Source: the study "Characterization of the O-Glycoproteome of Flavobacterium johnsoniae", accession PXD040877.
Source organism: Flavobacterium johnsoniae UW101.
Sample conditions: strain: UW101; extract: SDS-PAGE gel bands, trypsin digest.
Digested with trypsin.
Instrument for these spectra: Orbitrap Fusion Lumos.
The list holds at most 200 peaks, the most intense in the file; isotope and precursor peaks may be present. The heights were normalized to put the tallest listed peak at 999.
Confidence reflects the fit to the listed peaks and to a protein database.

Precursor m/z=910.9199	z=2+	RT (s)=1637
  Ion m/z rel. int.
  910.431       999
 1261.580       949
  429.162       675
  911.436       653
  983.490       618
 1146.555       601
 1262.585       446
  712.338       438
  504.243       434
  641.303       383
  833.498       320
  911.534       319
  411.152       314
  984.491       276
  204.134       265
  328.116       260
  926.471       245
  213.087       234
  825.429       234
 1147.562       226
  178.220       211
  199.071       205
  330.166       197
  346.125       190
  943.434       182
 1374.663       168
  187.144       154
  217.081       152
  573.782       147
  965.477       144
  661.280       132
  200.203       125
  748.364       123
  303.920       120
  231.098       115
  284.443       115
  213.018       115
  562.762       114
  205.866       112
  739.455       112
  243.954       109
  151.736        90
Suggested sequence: ESETIDYGTIAHNADGK
Est. probability: 99%
Mass error: +1.5 ppm; Source protein: DUF1573 domain-containing protein (Fjoh_1722, A5FJ62); Position in protein: 44-60; Protein's organism: Flavobacterium johnsoniae; Precursor neutral mass: 1819.825 Da; Order taken from the database: E1-S2, N13-D15, G16-K17
Identified fragments: b2-18 199.071, y2 204.134, internal-ET-18 213.087, b2 217.081, internal-ET 231.098, b3-18 328.116, internal-TID 330.166, b3 346.125, b4-18 429.162, y5 504.243, y11^2 573.782, y6 641.303, y7 712.338, y8 825.429, y9 926.471, y10-18 965.477, y10 983.490, y10 M+1 984.491, y11 1146.555, y11 M+1 1147.562, y12 1261.580, y12 M+1 1262.585, y13 1374.663